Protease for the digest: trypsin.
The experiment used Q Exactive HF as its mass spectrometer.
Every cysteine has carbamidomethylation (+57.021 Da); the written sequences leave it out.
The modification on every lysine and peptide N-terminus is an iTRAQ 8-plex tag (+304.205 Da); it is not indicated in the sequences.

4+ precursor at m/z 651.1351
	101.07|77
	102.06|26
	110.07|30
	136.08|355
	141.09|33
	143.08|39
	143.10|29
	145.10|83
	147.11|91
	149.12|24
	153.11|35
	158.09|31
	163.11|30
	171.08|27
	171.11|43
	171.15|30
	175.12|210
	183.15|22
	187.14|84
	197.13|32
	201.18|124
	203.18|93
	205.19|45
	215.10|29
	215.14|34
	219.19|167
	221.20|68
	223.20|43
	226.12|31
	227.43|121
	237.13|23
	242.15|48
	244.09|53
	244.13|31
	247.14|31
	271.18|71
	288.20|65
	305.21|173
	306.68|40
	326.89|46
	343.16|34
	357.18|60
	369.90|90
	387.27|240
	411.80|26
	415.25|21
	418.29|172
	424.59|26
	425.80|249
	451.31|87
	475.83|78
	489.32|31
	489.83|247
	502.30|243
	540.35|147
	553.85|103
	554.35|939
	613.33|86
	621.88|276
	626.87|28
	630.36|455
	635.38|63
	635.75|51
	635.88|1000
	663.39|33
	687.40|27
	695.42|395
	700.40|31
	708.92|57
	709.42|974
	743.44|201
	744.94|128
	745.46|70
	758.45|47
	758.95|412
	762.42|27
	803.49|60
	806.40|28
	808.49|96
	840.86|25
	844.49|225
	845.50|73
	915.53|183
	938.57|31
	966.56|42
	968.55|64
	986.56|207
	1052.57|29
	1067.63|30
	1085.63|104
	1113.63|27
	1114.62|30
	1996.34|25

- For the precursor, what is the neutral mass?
  2600.511 Da, obtained as 4 × (m/z − 1.00728).

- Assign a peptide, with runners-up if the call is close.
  {"LKQEYFVVAATLQDVIR": 0.99}

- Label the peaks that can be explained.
  101.07 -> immonium Q, 102.06 -> immonium E, 136.08 -> immonium Y, 143.08 -> internal AA, 158.09 -> y1-NH3, 171.11 -> internal VA, 175.12 -> y1, 187.14 -> internal TL-CO, 197.13 -> internal TL-H2O, 215.10 -> internal DV, 215.14 -> internal TL, 226.12 -> internal AAT-H2O, 242.15 -> internal LQ, 244.09 -> internal QD, 244.13 -> internal AAT, 247.14 -> internal FV, 271.18 -> y2-NH3, 288.20 -> y2, 306.68 -> y5-H2O(2+), 343.16 -> internal QDV, 357.18 -> internal LQD, 387.27 -> y3, 418.29 -> b1, 425.80 -> b2(2+), 489.83 -> b3(2+), 502.30 -> y4, 554.35 -> b4(2+), 613.33 -> y5-NH3, 626.87 -> b5-H2O(2+), 630.36 -> y5, 635.88 -> b5(2+), 700.40 -> b6-H2O(2+), 709.42 -> b6(2+), 743.44 -> y6, 758.95 -> b7(2+), 808.49 -> b8(2+), 844.49 -> y7, 915.53 -> y8, 968.55 -> y9-H2O, 986.56 -> y9, 1067.63 -> y10-H2O, 1085.63 -> y10

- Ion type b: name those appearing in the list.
  b1, b2, b3, b4, b5, b6, b7 and b8.

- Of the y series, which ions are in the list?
  y1, y2, y3, y4, y5, y6, y7, y8, y9 and y10.

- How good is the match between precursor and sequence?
  Error in ppm: -1.5 (calculated m/z 651.1361).

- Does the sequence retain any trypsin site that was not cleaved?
  1 left uncut: after K2.